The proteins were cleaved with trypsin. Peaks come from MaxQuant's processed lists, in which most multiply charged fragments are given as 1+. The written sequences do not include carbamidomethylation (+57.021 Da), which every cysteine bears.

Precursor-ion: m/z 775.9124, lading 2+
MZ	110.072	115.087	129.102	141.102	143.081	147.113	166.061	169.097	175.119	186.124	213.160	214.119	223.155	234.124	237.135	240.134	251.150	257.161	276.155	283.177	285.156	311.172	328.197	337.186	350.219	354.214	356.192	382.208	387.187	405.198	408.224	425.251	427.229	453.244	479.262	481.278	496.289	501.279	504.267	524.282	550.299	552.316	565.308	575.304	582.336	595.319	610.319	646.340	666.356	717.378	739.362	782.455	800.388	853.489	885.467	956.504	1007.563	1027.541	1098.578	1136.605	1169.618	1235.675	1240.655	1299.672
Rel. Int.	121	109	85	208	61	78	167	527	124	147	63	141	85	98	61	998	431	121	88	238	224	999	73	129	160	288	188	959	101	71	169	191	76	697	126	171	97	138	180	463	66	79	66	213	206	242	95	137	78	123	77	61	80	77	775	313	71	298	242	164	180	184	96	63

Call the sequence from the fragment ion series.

A precursor at m/z 775.9124 with charge 2+ means a neutral mass of 1549.810 Da.

y series | from C-terminus | start H2O + H+ (19.018):
y1 147.113: +128.095 = K
y2 276.155: +129.042 = E
y3 405.198: +129.043 = E
y4 504.267: +99.069 = V
y5 575.304: +71.037 = A
y6 646.340: +71.036 = A
y7 717.378: +71.038 = A
y9 885.467: +168.089 = a mass that would fit A + P
y10 956.504: +71.037 = A
y11 1027.541: +71.037 = A
y12 1098.578: +71.037 = A
y13 1169.618: +71.040 = A
y14 1240.655: +71.037 = A
The whole peptide (MH+) lies 310.16 above the last y ion, matching a gap, not read here

b series | from N-terminus | start H+ (1.007):
b2 143.081: +142.074 = tentatively A + A
b3 240.134: +97.053 = P
b4 311.172: +71.038 = A
b5 382.208: +71.036 = A
b6 453.244: +71.036 = A
b7 524.282: +71.038 = A
b8 595.319: +71.037 = A
b9 666.356: +71.037 = A

That gives [gap 142.074]PAAAAAA[gap 168.089]AAAVEEK; these steps do not settle the rest.

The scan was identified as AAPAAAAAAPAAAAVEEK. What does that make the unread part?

The gap of 142.074 is AA, calculated 142.074.
The gap of 168.089 is PA, calculated 168.090.
Total: 1549.810 Da calculated, 1549.810 Da from the precursor.

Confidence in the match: 99%
Fragment ions:
| m/z | ion |
|---|---|
| 115.087 | a2 |
| 129.102 | y1-H2O |
| 141.102 | internal-AP-CO |
| 143.081 | b2 |
| 147.113 | y1 |
| 169.097 | internal-AP |
| 214.119 | internal-AAA |
| 240.134 | b3 |
| 276.155 | y2 |
| 283.177 | a4 |
| 285.156 | internal-AAAA |
| 311.172 | b4 |
| 354.214 | a5 |
| 382.208 | b5 |
| 387.187 | y3-H2O |
| 405.198 | y3 |
| 425.251 | a6 |
| 453.244 | b6 |
| 481.278 | internal-PAAAAV |
| 496.289 | a7 |
| 504.267 | y4 |
| 524.282 | b7 |
| 575.304 | y5 |
| 595.319 | b8 |
| 646.340 | y6 |
| 666.356 | b9 |
| 717.378 | y7 |
| 885.467 | y9 |
| 956.504 | y10 |
| 1027.541 | y11 |
| 1098.578 | y12 |
| 1169.618 | y13 |
| 1240.655 | y14 |